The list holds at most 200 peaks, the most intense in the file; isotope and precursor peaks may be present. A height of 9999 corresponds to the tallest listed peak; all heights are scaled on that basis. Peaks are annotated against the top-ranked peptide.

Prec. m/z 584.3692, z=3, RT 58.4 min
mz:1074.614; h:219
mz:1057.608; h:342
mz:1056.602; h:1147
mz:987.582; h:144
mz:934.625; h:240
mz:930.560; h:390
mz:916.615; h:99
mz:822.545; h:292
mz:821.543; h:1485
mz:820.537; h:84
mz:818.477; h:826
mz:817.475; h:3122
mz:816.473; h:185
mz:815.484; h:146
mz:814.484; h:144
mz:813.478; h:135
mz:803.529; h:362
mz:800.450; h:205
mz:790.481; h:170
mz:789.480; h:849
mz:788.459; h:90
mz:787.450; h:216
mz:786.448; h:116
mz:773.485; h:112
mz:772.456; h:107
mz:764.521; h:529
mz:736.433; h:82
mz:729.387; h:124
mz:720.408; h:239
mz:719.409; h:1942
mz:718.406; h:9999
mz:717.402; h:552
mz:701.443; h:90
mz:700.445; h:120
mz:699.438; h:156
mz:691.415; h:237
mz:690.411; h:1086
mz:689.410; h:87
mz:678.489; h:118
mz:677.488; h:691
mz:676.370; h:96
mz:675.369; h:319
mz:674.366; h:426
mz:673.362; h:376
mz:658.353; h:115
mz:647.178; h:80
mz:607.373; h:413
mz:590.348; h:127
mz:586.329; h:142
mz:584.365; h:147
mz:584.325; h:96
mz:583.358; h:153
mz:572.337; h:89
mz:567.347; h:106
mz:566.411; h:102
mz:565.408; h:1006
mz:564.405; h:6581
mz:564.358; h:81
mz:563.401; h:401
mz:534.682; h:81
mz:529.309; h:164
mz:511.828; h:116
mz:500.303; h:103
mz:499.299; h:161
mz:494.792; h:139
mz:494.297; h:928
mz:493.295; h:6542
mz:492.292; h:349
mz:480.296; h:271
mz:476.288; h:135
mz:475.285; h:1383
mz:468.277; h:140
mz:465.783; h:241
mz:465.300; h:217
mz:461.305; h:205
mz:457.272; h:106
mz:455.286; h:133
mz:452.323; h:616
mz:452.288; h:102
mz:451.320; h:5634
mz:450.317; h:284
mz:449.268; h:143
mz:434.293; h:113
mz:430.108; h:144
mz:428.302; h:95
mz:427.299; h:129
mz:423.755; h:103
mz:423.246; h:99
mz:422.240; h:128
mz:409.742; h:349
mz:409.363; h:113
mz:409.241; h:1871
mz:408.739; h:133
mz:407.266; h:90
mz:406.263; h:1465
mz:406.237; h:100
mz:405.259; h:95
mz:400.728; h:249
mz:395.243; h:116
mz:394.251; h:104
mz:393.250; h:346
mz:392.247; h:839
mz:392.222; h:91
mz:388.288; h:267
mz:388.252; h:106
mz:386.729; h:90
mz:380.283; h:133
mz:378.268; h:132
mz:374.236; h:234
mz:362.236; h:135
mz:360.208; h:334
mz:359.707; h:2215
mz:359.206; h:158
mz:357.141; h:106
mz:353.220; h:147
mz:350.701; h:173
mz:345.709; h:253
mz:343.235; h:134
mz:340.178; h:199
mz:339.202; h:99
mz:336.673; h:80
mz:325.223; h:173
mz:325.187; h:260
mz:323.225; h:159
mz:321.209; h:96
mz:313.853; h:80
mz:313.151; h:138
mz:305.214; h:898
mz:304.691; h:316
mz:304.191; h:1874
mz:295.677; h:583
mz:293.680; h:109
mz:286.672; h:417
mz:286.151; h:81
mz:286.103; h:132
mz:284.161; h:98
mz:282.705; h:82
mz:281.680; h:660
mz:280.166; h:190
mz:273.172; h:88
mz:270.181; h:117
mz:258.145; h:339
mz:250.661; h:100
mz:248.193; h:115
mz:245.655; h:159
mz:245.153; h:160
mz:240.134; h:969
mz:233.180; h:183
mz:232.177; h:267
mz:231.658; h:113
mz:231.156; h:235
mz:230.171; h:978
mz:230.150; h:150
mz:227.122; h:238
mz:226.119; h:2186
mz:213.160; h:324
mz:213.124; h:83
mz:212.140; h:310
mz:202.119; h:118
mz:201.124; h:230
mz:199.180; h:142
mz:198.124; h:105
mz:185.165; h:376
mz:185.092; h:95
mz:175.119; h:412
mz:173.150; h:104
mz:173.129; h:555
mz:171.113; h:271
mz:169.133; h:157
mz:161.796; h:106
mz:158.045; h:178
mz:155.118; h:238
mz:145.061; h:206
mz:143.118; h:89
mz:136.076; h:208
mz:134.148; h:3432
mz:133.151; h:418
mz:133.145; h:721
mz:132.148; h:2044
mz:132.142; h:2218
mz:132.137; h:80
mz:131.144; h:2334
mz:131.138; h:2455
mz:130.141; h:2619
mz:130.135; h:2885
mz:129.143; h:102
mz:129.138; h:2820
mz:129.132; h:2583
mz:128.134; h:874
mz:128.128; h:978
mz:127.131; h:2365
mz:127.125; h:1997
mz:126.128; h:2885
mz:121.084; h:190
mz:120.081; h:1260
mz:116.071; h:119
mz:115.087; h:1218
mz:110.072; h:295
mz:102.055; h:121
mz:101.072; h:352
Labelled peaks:
- 451.32: y1
- 564.41: y2
- 282.71: y2++
- 677.49: y3
- 764.52: y4
- 821.54: y5
- 934.63: y6
- 406.26: b1
- 493.30: b2
- 590.35: b3
- 718.41: b4
- 817.48: b5
- 930.56: b6
- 987.58: b7
- 1074.61: b8
- 434.29: y1-NH3
- 803.53: y5-H2O
- 916.62: y6-H2O
- 475.29: b2-H2O
- 572.34: b3-H2O
- 800.45: b5-NH3
- 1056.60: b8-H2O
- 378.27: a1
- 465.30: a2
- 690.41: a4
- 789.48: a5
- 143.12: int LG-CO
- 145.06: int GS
- 171.11: int LG
- 173.13: int SI-CO
- 185.09: int SP
- 185.17: int VL-CO
- 198.12: int PQ-CO
- 201.12: int SI
- 213.16: int VL
- 226.12: int PQ
- 240.13: int LGS-H2O
- 258.15: int LGS
- 270.18: int VLG
- 313.15: int SPQ
- 325.19: int PQV
- 101.07: Q immonium
- 305.21: cleaved tag
- 126.13: tag reporter
- 127.13: tag reporter
- 127.13: tag reporter
- 128.13: tag reporter
- 128.13: tag reporter
- 129.13: tag reporter
- 129.14: tag reporter
- 129.14: tag reporter
- 130.14: tag reporter
- 130.14: tag reporter
- 131.14: tag reporter
- 131.14: tag reporter
- 132.14: tag reporter
- 132.14: tag reporter
- 132.15: tag reporter
- 133.15: tag reporter
- 133.15: tag reporter
- 134.15: tag reporter
- 227.12: int PQ M+1
- 407.27: b1 M+1
- 452.32: y1 M+1
- 476.29: b2-H2O M+1
- 494.30: b2 M+1
- 565.41: y2 M+1
- 566.41: y2 M+2
- 678.49: y3 M+1
- 691.42: a4 M+1
- 719.41: b4 M+1
- 720.41: b4 M+2
- 790.48: a5 M+1
- 818.48: b5 M+1
- 822.55: y5 M+1
- 1057.61: b8-H2O M+1
Likeliest peptide: (+304.21)-TSPQVLGSILK(+304.21)
Confidence in the match: firm
PTMs: a TMTpro tag on the N-terminus and a TMTpro tag on K11
Molecular formula: C67[13C]14H141N15[15N]4O22
Intensity explained: 75%
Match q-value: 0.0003
From protein: FMR1-interacting protein NUFIP2 (NUFIP2, Q7Z417)
Position in protein: 571-581
Protein's organism: Homo sapiens
Precursor neutral mass: 1750.086 Da
Residues the ladder does not order: none

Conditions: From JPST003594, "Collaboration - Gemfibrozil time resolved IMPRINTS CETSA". The sample derives from Homo sapiens. Sample details: strain: PC3; fraction: 18. The digestion used trypsin. Instrument: Q Exactive, HCD.